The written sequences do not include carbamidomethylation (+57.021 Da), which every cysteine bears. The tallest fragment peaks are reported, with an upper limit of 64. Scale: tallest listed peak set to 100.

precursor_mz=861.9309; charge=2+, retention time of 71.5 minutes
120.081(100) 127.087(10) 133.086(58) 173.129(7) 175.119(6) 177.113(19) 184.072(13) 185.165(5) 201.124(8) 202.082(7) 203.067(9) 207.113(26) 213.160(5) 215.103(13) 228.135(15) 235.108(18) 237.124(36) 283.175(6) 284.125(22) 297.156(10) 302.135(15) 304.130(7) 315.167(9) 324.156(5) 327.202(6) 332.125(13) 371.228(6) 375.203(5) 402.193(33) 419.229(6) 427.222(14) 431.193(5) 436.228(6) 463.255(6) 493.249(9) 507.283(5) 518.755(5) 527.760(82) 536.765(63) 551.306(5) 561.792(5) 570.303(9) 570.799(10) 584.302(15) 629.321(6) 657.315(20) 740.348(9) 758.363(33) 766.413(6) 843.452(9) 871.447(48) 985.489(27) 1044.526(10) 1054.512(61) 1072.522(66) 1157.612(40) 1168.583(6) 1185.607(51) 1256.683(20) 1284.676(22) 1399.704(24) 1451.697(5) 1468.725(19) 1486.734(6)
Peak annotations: {"120.081": "F immonium", "173.129": "int(SI-CO)", "184.072": "int(NS-H2O)", "185.165": "int(IV-CO)", "201.124": "int(SI)", "202.082": "int(NS)", "203.067": "int(DS)", "207.113": "int(SF-CO)", "213.160": "int(IV)", "215.103": "int(VD)", "228.135": "int(LN)", "235.108": "int(SF)", "237.124": "y(2)", "284.125": "int(VDS-H2O)", "297.156": "int(LNS-H2O)", "302.135": "int(VDS)", "315.167": "int(LNS)", "324.156": "y(3)", "402.193": "b(3)", "427.222": "b(8)-H2O^2+", "436.228": "b(8)^2+", "493.249": "b(9)^2+", "527.760": "b(10)-H2O^2+", "536.765": "b(10)^2+", "584.302": "b(11)-H2O^2+", "629.321": "a(6)", "657.315": "b(6)", "740.348": "b(7)-H2O", "758.363": "b(7)", "843.452": "a(8)", "871.447": "b(8)", "985.489": "b(9)", "1044.526": "a(10)", "1054.512": "b(10)-H2O", "1072.522": "b(10)", "1157.612": "a(11)", "1168.583": "b(11)-NH3", "1185.607": "b(11)", "1256.683": "a(12)", "1284.676": "b(12)", "1399.704": "b(13)", "1468.725": "b(14)-H2O", "1486.734": "b(14)"}
ID: [Carbamyl]-AMRPSATLNSIVDSFA - 75%; or something unlisted - 25%

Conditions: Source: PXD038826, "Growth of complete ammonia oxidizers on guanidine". The sample was obtained from Candidatus Nitrospira inopinata. Proteins were proteolysed with trypsin. Instrument used: Q Exactive HF. Fragmentation used: HCD.